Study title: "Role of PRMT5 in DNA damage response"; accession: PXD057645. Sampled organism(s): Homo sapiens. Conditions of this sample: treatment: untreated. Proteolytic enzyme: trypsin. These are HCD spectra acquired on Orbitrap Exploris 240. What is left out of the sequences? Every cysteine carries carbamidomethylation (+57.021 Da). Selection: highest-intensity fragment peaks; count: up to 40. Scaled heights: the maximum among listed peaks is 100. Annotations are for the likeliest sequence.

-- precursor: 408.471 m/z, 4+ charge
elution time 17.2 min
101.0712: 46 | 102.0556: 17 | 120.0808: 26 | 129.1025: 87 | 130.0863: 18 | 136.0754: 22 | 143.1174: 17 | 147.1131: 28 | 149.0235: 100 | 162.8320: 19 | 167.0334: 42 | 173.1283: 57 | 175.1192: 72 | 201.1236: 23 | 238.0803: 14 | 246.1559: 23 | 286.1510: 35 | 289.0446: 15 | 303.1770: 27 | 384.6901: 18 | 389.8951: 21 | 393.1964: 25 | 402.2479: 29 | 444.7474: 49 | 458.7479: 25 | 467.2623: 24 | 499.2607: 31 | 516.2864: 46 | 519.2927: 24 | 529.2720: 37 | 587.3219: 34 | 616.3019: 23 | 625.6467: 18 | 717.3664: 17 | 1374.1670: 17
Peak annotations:
175.1192 y1
516.2864 y4
101.0712 imm Q
286.1510 y2-NH3
587.3219 b5
499.2607 y4-NH3
402.2479 y3
303.1770 y2
393.1964 b7-H2O++
458.7479 b8++
102.0556 imm E
ID: RNKSTESLQANVQR
How sure: good, 90%
Mods: none
Intensity explained: 34%
Backbone bonds with an ion: 6 of 13
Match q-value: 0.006
Residues the ladder does not order: R1-T5, E6-L8, Q9-A10